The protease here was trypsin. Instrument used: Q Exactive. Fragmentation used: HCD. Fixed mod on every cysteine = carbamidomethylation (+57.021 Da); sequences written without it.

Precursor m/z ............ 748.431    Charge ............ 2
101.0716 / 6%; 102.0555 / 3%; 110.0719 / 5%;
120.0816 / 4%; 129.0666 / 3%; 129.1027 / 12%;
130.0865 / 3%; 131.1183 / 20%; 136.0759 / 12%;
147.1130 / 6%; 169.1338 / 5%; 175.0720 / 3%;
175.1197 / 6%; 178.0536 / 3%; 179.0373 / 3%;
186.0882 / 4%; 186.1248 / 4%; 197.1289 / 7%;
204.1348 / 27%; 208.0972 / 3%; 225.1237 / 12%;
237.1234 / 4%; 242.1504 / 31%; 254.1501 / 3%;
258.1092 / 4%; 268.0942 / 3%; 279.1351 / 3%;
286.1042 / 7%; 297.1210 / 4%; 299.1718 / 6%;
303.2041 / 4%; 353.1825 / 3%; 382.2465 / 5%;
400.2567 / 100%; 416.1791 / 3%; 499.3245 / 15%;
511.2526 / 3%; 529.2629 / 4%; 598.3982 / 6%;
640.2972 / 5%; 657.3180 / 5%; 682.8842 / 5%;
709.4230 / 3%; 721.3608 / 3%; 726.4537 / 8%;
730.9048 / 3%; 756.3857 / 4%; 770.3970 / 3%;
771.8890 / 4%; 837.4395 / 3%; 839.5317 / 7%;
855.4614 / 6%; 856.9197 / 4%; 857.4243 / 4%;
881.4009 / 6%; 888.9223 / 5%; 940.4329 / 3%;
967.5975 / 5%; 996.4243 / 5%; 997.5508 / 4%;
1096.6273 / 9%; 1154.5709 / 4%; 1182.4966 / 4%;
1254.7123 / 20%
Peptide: LQGTEQLQVVPVGK - firm, 99%
Modifications: none
Elemental formula: C66H114N18O21
Calculated mass: 1494.8406 Da
Intensity explained: 70%
Bonds covered: 12 of 13
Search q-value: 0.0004
Measured neutral mass: 1494.847 Da
Identified fragments: 147.1130 y(1) | 204.1348 y(2) | 303.2041 y(3) | 400.2567 y(4) | 499.3245 y(5) | 598.3982 y(6) | 726.4537 y(7) | 839.5317 y(8) | 967.5975 y(9) | 1096.6273 y(10) | 1254.7123 y(12) | 242.1504 b(2) | 299.1718 b(3) | 529.2629 b(5) | 657.3180 b(6) | 770.3970 b(7) | 129.1027 y(1)-H2O | 130.0865 y(1)-NH3 | 186.1248 y(2)-H2O | 382.2465 y(4)-H2O | 709.4230 y(7)-NH3 | 682.8842 y(13)-H2O^2 | 225.1237 b(2)-NH3 | 511.2526 b(5)-H2O | 640.2972 b(6)-NH3 | 169.1338 internal VP-CO | 186.0882 internal QG | 197.1289 internal VP | 254.1501 internal PVG | 258.1092 internal EQ | 416.1791 internal QGTE | 101.0716 Imm-Q | 102.0555 Imm-E